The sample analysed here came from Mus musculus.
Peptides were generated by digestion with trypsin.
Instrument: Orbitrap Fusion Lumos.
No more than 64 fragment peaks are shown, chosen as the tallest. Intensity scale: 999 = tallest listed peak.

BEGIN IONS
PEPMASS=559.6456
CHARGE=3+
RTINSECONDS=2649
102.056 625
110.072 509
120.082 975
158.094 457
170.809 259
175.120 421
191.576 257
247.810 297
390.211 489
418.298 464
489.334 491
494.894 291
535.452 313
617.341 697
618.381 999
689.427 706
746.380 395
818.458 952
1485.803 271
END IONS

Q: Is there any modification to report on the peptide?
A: Reportable modification: yes; a TMTpro tag on the N-terminus.

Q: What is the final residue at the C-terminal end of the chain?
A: Arginine (R)

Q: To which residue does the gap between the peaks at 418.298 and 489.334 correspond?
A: A difference of 71.036 is observed; it matches alanine (A), residue mass 71.037.

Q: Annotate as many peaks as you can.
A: b3 at 618.381, b5 at 818.458, b4 at 689.427, y6 at 617.341, imm. E at 102.056, b2 at 489.334, y4 at 390.211, b1 at 418.298, y1-NH3 at 158.094, y1 at 175.120, y7 at 746.380, b12-NH3 at 1485.803

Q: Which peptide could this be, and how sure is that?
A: (+304.21)-IAEAEIENLSGAR
Certainty: 99%
Lower-ranked matches: none close

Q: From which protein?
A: Deubiquitinase OTUD6B (Otud6b, Q8K2H2), residues 120 to 132.

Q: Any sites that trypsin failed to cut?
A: Zero missed sites.